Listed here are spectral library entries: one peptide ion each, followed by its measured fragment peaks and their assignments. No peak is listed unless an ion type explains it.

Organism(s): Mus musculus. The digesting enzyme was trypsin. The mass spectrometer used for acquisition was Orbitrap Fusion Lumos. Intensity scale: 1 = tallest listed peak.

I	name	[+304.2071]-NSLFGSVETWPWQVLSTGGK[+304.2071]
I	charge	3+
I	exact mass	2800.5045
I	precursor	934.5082
m/z	intensidad	asignación
120.080	0.65	imm F
159.091	0.89	imm W
183.112	0.15	int. SL-H2O
200.139	0.14	int. QV-CO
201.123	0.14	int. SL
228.134	0.21	int. QV
229.117	0.17	int. VE
256.144	0.56	int. WP-CO
284.139	0.86	int. WP
305.214	0.52	cleaved tag
315.144	0.14	int. WQ
412.197	1.00	int. PWQ
419.257	0.26	b1
451.319	1.00	y1
506.288	0.35	b2
508.340	0.55	y2
511.266	0.30	int. PWQV
565.362	0.89	y3
619.372	0.99	b3
666.409	0.46	y4
753.440	0.87	y5
766.440	0.75	b4
823.461	0.15	b5
824.465	0.16	b5 13C
866.524	0.73	y6
892.480	0.50	b6-H2O
910.493	0.70	b6
965.592	0.17	y7
991.551	0.18	b7-H2O
1009.559	0.41	b7
1138.603	0.80	b8
1221.641	0.87	b9-H2O
1239.649	0.90	b9
1407.717	0.37	b10-H2O
Confidence in the match: confident

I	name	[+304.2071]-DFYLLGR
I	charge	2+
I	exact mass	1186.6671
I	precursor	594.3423
m/z	intensidad	asignación
120.080	0.18	imm F
136.075	1.00	imm Y
158.092	0.12	y1-NH3
175.119	0.34	y1
215.113	0.09	y2-NH3
232.140	0.06	y2
305.214	0.34	cleaved tag
328.197	0.06	y3-NH3
420.240	0.12	b1
424.222	0.06	int. FYL
567.308	0.15	b2
702.376	0.06	a3
730.371	0.21	b3
768.438	0.50	y6
843.454	0.12	b4
Confidence in the match: confident

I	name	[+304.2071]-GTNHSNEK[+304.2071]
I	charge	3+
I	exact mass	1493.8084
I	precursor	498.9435
m/z	intensidad	asignación
110.071	1.00	imm H
202.081	0.04	int. SN
207.087	0.03	int. HS-H2O
225.097	0.05	int. HS
252.108	0.03	int. NH
305.213	0.23	cleaved tag
349.182	0.05	b4-NH3++
357.695	0.06	b4++
362.235	0.10	b1
392.206	0.06	b5-H2O++
435.288	0.04	a2
445.271	0.03	b2-H2O
451.319	0.39	y1
463.283	0.18	b2
549.330	0.16	a3
559.315	0.05	b3-H2O
562.350	0.10	y2-H2O
577.325	0.89	b3
580.361	0.16	y2
694.404	0.08	y3
781.435	0.10	y4
Confidence in the match: confident

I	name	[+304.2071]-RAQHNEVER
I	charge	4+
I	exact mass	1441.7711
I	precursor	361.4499
m/z	intensidad	asignación
110.071	0.97	imm H
112.087	0.07	imm R-NH3
158.092	0.17	y1-NH3
175.118	0.78	y1
201.123	0.11	int. EV-CO
216.097	0.04	int. NE-CO
229.118	0.05	int. EV
231.161	0.14	b1++
244.092	0.06	int. NE
286.150	0.22	y2-H2O
287.134	0.16	y2-NH3
304.161	0.57	y2
305.214	0.07	cleaved tag
403.229	0.35	y3
504.357	0.10	a2
514.261	0.14	y4-H2O
515.325	0.07	b2-NH3
532.273	0.18	y4
532.352	0.15	b2
629.288	0.09	y5-NH3
632.415	0.43	a3
643.384	0.09	b3-NH3
646.315	0.12	y5
660.410	0.43	b3
769.474	1.00	a4
797.469	0.23	b4
883.517	0.04	a5
911.511	0.19	b5
Confidence in the match: confident